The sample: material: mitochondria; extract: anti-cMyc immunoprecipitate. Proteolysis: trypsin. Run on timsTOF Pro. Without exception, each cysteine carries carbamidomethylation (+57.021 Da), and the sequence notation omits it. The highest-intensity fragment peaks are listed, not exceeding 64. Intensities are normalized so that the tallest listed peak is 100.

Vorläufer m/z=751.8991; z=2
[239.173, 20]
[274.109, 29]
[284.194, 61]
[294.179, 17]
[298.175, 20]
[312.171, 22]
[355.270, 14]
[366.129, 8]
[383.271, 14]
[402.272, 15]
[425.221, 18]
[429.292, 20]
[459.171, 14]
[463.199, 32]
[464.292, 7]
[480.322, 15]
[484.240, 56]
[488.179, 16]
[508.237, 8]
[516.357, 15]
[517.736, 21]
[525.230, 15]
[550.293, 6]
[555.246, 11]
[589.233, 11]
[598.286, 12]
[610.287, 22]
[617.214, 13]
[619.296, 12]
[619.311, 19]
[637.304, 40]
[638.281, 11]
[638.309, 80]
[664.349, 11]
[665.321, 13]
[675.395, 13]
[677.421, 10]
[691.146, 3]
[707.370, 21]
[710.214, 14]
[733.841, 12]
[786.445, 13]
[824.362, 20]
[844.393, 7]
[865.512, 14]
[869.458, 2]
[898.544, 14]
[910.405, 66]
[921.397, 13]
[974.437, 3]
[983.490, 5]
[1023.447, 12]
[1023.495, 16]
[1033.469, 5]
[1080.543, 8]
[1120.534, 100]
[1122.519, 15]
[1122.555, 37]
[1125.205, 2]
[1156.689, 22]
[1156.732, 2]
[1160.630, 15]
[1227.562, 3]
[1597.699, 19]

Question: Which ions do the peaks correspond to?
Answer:
294.179  y2 +FK
425.221  y3 +M
637.304  y5 +PD
910.405  y8 +SAD
1023.495  y9 +I
1120.534  y10 +P
284.194  b3 +IGL
383.271  b4 +V
480.322  b5 +P
619.296  y5-H2O
355.270  a4
298.175  PIS internal
484.240  PISAD internal

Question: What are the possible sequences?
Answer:
* IGLVPISADPDMFK 0.99

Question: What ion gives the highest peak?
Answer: It is y10 at m/z 1120.534: the last 10 residues (PISADPDMFK), charge 1+.

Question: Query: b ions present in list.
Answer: b3, b4 and b5.

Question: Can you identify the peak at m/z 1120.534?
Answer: At m/z 1120.534 the ion is y10, which denotes the last 10 residues (PISADPDMFK), charge 1+.